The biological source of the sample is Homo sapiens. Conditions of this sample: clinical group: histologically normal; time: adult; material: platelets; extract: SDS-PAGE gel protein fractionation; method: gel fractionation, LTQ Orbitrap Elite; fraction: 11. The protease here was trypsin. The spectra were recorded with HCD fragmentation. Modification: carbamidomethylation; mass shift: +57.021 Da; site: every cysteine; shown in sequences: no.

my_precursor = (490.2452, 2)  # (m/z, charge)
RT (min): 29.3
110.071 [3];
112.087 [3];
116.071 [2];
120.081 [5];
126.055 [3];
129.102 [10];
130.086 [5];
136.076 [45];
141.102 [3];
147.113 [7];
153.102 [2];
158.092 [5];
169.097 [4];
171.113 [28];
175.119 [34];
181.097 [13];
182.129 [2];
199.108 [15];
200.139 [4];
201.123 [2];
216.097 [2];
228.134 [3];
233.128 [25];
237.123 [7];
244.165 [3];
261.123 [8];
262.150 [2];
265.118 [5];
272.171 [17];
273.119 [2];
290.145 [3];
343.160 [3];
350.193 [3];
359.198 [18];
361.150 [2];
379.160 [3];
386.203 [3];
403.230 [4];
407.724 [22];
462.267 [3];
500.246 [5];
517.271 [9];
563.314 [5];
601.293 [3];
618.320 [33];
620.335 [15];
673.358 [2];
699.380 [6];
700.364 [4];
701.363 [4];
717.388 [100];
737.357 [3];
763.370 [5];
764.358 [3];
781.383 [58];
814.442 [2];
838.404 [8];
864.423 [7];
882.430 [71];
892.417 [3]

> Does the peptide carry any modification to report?
Yes. Present: deamidation on N7.

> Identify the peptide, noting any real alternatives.
PTYTNLN(deam)R (confidence 99%)

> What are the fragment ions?
175.119: y1
290.145: y2
403.230: y3
517.271: y4
618.320: y5
781.383: y6
882.430: y7
199.108: b2
158.092: y1-NH3
273.119: y2-NH3
386.203: y3-NH3
500.246: y4-NH3
601.293: y5-NH3
763.370: y6-H2O
764.358: y6-NH3
864.423: y7-H2O
181.097: b2-H2O
171.113: a2
200.139: internal NL-CO
216.097: internal TN
228.134: internal NL
237.123: internal TY-CO
265.118: internal TY
343.160: internal NLN(deam)
361.150: internal YTN-H2O
379.160: internal YTN
112.087: imm R-NH3
136.076: imm Y